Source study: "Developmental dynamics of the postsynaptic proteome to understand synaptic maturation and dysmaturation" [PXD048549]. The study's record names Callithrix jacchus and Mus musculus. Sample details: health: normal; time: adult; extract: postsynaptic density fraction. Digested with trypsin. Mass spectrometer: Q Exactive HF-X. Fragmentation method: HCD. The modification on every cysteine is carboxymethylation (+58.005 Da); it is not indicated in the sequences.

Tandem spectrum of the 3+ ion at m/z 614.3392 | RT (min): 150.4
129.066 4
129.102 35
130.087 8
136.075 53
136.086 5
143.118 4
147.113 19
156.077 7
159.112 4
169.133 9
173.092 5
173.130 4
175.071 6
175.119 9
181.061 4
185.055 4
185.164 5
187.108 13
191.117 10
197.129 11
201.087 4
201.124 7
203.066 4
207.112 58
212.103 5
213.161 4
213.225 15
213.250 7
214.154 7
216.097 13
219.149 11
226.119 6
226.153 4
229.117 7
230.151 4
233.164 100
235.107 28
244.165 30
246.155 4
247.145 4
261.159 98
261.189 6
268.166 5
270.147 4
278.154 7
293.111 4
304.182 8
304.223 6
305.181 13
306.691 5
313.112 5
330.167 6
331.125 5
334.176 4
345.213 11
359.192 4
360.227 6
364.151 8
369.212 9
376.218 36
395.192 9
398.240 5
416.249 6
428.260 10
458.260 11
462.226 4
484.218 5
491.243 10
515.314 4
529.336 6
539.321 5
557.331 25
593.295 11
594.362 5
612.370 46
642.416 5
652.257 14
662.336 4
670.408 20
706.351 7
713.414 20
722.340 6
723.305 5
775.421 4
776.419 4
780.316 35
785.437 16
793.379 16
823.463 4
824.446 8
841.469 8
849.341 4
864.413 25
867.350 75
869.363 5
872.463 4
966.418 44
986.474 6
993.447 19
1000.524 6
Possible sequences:
1. KTEVVIN(+0.98)SQQTPVATPK [confident]
Modifications: deamidation on N7
Chemical formula: C80H137N21O28
Precursor mass error: +0.9 ppm
Bonds covered: 15 of 16
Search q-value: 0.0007
Protein match: Paralemmin-1 (PALM, U3B7V4)
Location: 123-139
Organism: Callithrix jacchus
Order not fixed by the main ion series: K1-T2
Peak annotations: 147.11 is y1, 244.17 is y2, 345.21 is y3, 416.25 is y4, 515.31 is y5, 612.37 is y6, 306.69 is y6++, 713.41 is y7, 841.47 is y8, 230.15 is b2, 359.19 is b3, 458.26 is b4, 557.33 is b5, 670.41 is b6, 785.44 is b7, 872.46 is b8, 1000.52 is b9, 129.10 is y1-H2O, 130.09 is y1-NH3, 226.15 is y2-H2O, 398.24 is y4-H2O, 594.36 is y6-H2O, 823.46 is y8-H2O, 824.45 is y8-NH3, 539.32 is b5-H2O, 529.34 is a5, 642.42 is a6, 268.17 is internal-PVA, 313.11 is internal-N(+0.98)SQ-H2O, 330.17 is internal-TEV, 331.13 is internal-N(+0.98)SQ, 369.21 is internal-TPVA